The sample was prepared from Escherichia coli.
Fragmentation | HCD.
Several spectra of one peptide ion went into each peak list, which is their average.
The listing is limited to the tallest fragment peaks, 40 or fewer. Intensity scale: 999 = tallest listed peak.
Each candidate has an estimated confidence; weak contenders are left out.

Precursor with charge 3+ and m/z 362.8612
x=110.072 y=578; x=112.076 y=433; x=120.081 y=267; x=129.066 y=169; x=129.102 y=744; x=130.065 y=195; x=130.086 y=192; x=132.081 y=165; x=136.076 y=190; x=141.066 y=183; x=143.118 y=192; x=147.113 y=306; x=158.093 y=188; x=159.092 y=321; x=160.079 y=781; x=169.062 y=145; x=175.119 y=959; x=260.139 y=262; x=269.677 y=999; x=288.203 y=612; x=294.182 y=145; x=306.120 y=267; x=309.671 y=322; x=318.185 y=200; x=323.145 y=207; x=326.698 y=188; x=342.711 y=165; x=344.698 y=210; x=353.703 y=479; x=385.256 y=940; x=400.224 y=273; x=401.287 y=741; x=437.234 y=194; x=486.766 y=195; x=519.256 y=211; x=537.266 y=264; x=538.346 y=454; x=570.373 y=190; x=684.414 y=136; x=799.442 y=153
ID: TWDNGKPIR [confident, 99%]
Elemental formula: C48H75N15O14 | Organism: Escherichia coli
Fragment matches: 158.093 (y1-NH3), 159.092 (W immonium), 175.119 (y1), 260.139 (a2), 288.203 (y2), 342.711 (y6++), 385.256 (y3), 400.224 (y7++), 570.373 (y5), 684.414 (y6), 799.442 (y7)